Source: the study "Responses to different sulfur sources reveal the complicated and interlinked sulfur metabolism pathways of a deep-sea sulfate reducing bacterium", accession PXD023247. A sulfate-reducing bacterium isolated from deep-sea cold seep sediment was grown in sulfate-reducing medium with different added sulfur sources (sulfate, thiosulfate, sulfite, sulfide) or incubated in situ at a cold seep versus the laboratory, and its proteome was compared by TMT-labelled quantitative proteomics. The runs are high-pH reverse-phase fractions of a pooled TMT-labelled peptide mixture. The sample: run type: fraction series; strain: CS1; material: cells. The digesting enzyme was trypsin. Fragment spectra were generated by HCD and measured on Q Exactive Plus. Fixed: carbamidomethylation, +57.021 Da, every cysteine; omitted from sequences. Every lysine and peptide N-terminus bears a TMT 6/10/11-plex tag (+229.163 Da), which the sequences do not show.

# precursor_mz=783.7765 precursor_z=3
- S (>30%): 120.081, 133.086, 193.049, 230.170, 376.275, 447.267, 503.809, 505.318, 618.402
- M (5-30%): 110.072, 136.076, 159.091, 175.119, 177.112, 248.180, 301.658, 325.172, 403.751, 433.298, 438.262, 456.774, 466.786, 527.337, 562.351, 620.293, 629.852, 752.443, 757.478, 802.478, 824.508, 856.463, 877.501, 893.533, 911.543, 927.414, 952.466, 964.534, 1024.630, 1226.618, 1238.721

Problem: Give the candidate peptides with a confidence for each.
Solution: VPTPTVSIVDFSCVLEK
P(correct): 99%

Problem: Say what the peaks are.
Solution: 376.275: y1, 120.081: imm. F, 505.318: y2, 618.402: y3, 230.170: cleaved tag, 824.508: b6, 893.533: b7-H2O, 911.543: b7, 1226.618: y8, 877.501: y5, 1024.630: b8, 527.337: b3, 964.534: y6, 1238.721: b10

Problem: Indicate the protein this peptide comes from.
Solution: Glyceraldehyde-3-phosphate dehydrogenase (gap, A0A6P1ZJK8), residues 237 to 253.